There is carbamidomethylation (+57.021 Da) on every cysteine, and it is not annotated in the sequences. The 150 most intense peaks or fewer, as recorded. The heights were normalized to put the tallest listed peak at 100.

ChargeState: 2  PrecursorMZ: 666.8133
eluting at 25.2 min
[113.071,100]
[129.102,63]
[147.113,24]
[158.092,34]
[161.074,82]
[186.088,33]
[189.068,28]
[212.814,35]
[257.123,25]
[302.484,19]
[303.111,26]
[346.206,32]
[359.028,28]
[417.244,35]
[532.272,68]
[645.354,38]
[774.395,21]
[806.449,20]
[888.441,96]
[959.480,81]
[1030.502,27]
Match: GMNAANEIDAAQK (confident)
PTMs: none
Precursor mass error: -1.4 ppm
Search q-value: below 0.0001
Residues whose order the peaks leave open: G1-M2, A11-Q12
Matched peaks: y1 +K at 147.113, y3 +AQ at 346.206, y4 +A at 417.244, y5 +D at 532.272, y6 +I at 645.354, y7 +E at 774.395, y8 +N at 888.441, y9 +A at 959.480, y10 +A at 1030.502, b2 +GM at 189.068, b3 +N at 303.111, y1-18 at 129.102, a2 at 161.074, internal NA-28 at 158.092, internal NA at 186.088, internal NAA at 257.123

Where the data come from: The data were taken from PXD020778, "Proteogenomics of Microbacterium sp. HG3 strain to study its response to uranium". Species of origin: Microbacterium sp. Recorded for this sample: strain: HG3. The digestion used trypsin. Note that the instrument was Q Exactive HF.